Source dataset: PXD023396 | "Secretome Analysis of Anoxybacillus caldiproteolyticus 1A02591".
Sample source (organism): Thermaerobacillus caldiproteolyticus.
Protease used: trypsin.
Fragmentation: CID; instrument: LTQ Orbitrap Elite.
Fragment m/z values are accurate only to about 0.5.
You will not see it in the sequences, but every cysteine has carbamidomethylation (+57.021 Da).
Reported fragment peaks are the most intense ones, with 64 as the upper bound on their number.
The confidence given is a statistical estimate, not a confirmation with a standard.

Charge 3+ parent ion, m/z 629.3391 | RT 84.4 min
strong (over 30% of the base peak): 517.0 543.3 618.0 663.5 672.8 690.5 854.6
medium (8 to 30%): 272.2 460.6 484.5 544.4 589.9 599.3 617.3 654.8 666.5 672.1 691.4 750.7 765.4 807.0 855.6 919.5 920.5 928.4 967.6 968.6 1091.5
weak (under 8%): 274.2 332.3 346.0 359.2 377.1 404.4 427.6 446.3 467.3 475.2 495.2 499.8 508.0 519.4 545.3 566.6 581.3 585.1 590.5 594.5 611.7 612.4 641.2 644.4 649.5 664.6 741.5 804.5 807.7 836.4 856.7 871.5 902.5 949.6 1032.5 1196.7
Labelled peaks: 543.3 [y5], 672.8 [b12²⁺], 517.0 [y9²⁺], 854.6 [b8], 663.5 [b12-H2O²⁺], 690.5 [y6], 544.4 [y5+i], 919.5 [y8], 599.3 [b11²⁺], 967.6 [b9], 484.5 [b9²⁺], 460.6 [y8²⁺], 750.7 [y13²⁺], 920.5 [y8+i], 807.0 [y14²⁺], 691.4 [y6+i], 855.6 [b8+i], 272.2 [y5²⁺], 589.9 [b11-H2O²⁺], 968.6 [b9+i], 359.2 [y3], 446.3 [y4], 1032.5 [y9], 644.4 [b6], 804.5 [y7], 1196.7 [b11], 274.2 [b3], 949.6 [b9-H2O], 836.4 [b8-H2O]
Suggested sequence: DGTLKEPLLN(+0.98)NFPSIAR (confidence 0.80) / DGTLKEPLLNN(+0.98)FPSIAR (confidence 0.20)
Source protein: Spore germination protein (HNR31_003768, A0A7V9ZAC4)
Protein's organism: Thermaerobacillus caldiproteolyticus